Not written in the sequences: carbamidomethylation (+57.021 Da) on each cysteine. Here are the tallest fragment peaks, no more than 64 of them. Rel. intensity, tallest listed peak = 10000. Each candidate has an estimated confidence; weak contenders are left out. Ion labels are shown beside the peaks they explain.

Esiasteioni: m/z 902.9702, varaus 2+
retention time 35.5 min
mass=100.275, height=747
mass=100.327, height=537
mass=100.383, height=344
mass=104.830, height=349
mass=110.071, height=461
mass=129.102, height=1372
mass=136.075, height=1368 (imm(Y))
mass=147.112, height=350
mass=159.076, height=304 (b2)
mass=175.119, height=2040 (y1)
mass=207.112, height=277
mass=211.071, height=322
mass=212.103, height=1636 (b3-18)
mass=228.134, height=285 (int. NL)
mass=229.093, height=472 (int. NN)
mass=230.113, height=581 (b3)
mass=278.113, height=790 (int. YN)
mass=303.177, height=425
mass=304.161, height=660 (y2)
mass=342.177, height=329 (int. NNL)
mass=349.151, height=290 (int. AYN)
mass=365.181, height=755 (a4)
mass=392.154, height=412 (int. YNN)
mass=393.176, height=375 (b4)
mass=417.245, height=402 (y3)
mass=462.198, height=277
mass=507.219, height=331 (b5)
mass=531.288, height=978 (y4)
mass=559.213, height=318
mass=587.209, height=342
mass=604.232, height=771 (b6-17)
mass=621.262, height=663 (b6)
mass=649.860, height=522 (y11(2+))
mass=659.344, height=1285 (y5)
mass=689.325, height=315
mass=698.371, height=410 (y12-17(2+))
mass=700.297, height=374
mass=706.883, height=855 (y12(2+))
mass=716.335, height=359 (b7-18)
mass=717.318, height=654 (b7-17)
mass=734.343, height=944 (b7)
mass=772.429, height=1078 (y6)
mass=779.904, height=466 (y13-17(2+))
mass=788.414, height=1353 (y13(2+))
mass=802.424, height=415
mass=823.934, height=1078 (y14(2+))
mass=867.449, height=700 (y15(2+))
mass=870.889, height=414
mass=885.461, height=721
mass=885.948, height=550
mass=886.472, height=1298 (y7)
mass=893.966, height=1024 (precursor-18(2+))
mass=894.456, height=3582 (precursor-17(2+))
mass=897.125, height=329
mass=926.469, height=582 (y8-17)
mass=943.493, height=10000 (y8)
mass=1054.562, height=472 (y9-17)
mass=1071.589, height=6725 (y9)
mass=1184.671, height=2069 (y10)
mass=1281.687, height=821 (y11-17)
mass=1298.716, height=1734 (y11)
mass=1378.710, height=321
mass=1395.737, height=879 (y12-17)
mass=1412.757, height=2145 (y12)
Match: ASAYNNLKGNLQNLER
P(correct): 0.99
Runners-up: nothing close
Mass error: +1.7 ppm | Backbone bonds with an ion: 15 of 15 | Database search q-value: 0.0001 | Protein: V-type proton ATPase subunit C 1 (ATP6V1C1, P21283) | Location: 140-155 | Species: Homo sapiens | Neutral mass: 1803.926 Da | Order not shown by the fragments: none

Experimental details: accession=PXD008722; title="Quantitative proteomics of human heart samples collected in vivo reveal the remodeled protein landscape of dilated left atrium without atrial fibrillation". The sample is from Homo sapiens. The protease here was trypsin. Fragmentation was carried out by HCD, with Q Exactive as the instrument.